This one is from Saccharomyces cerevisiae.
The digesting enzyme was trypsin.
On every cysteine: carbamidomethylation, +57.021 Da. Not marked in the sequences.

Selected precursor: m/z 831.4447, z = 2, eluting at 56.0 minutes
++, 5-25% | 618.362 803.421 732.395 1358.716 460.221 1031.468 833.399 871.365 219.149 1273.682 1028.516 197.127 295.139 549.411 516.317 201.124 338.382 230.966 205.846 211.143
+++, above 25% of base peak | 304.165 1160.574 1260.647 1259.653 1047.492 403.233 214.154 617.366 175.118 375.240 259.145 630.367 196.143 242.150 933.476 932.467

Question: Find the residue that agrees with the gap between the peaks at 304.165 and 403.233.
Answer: The gap is 99.068, which matches valine (V), residue mass 99.068.

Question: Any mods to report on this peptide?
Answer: Negative.

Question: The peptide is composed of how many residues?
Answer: 15 residues long.

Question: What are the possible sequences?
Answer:
#1 VGFVVLDEADTLLDR | 0.99

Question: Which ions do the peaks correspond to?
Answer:
mz,ion
175.118,y1
304.165,b3
375.240,a4
403.233,b4
516.317,y4
617.366,y5
732.395,y6
803.421,y7
932.467,y8
933.476,y8 isotope
1047.492,y9
1160.574,y10
1259.653,b12
1260.647,b12 isotope
1358.716,y12

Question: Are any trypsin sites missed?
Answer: No missed cleavages.

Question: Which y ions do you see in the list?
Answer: y1, y4, y5, y6, y7, y8, y9, y10 and y12.

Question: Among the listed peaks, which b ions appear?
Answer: b3, b4 and b12.